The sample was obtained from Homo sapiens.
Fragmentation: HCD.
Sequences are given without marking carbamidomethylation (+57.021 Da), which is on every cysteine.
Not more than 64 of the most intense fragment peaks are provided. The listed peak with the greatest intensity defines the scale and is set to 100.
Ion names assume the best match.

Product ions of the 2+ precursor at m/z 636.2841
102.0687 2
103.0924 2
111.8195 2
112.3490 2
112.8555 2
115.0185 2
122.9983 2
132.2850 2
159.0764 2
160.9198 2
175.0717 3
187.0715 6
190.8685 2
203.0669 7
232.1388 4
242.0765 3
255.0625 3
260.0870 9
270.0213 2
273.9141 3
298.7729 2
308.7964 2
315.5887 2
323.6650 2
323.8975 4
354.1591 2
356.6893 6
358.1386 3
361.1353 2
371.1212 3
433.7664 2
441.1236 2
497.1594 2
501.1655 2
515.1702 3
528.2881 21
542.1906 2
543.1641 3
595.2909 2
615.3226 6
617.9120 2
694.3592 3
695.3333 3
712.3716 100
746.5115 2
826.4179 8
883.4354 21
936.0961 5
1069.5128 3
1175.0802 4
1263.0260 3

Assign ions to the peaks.
232.1388: y(2) | 528.2881: y(5) | 615.3226: y(6) | 712.3716: y(7) | 356.6893: y(7) 2+ | 826.4179: y(8) | 883.4354: y(9) | 1069.5128: y(11) | 203.0669: b(2) | 260.0870: b(3) | 694.3592: y(7)-H2O | 242.0765: b(3)-H2O | 371.1212: b(4)-H2O | 542.1906: b(6)-H2O | 543.1641: b(6)-NH3 | 175.0717: a(2) | 159.0764: internal GE-CO | 187.0715: internal GE

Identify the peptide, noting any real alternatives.
SDGEGNPSPAQGR, 99%

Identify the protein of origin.
Collagen alpha-1(XII) chain (COL12A1, Q99715), residues 2009 to 2021.

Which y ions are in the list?
y2, y5, y6, y7, y8, y9 and y11.

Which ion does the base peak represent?
For m/z 712.3716, the assignment is y(7): the last 7 residues (PSPAQGR), charge 1+.